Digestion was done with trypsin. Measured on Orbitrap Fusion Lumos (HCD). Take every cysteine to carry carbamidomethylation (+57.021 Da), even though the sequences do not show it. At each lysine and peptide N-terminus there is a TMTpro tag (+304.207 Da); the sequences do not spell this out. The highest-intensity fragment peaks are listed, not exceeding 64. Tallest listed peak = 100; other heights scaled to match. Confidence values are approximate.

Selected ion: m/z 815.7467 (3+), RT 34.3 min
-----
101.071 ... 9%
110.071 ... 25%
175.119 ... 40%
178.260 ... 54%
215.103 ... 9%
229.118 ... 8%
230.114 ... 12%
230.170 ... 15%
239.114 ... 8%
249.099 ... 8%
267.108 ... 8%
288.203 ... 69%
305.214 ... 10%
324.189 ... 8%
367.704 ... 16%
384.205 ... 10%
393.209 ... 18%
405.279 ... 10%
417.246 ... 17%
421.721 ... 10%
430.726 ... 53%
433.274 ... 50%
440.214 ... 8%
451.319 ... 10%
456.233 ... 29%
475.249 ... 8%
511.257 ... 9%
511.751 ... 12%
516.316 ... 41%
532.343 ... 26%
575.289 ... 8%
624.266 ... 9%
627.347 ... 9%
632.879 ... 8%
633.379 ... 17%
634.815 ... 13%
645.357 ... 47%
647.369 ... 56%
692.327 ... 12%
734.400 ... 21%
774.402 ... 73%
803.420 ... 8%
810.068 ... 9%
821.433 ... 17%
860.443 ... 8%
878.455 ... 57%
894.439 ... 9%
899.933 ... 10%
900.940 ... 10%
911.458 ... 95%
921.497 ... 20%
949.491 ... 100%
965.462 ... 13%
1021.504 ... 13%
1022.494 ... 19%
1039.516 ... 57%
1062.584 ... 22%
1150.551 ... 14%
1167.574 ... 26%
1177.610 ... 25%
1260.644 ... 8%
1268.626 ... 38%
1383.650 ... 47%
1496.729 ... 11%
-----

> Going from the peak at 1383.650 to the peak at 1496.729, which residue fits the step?
Here the gap is 113.079, a match for leucine or isoleucine (L/I) with its residue mass of 113.084.

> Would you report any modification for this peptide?
No, nothing to report.

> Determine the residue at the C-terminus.
Arginine, R.

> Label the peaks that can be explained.
101.071 -> Q immonium, 110.071 -> H immonium, 175.119 -> y1, 215.103 -> int. VD, 229.118 -> int. ID, 230.114 -> int. TQ, 239.114 -> int. HE-28, 249.099 -> int. HE-18, 267.108 -> int. HE, 288.203 -> y2, 305.214 -> intact tag, 405.279 -> a1, 417.246 -> y3, 433.274 -> b1, 456.233 -> y7^2, 511.257 -> y8-18^2, 511.751 -> y8-17^2, 516.316 -> y4, 532.343 -> b2, 575.289 -> y9-18^2, 627.347 -> y5-18, 634.815 -> y10^2, 645.357 -> y5, 647.369 -> b3, 692.327 -> y11^2, 734.400 -> b4, 774.402 -> y6, 803.420 -> b5-18, 810.068 -> parent-17^3, 821.433 -> b5, 860.443 -> b6-18, 878.455 -> b6, 894.439 -> y7-17, 899.933 -> y16^2, 900.940 -> b14^2, 911.458 -> y7, 921.497 -> a7, 949.491 -> b7, 965.462 -> b15^2, 1021.504 -> y8-18, 1022.494 -> y8-17, 1039.516 -> y8, 1062.584 -> b8, 1150.551 -> y9-17, 1167.574 -> y9, 1177.610 -> b9, 1260.644 -> b10-18, 1268.626 -> y10, 1383.650 -> y11, 1496.729 -> y12

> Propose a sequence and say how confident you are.
QVDSSGAIDTQQHEEVELR
Reliability: 99%

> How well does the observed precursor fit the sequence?
The calculated m/z is 815.7441, so the error is +3.2 ppm.

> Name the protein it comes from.
Ankyrin-1 (Ank1, Q02357), residues 1816 to 1834.

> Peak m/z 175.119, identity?
m/z 175.119 is identified as y1, representing the last residue (R), charge 1+.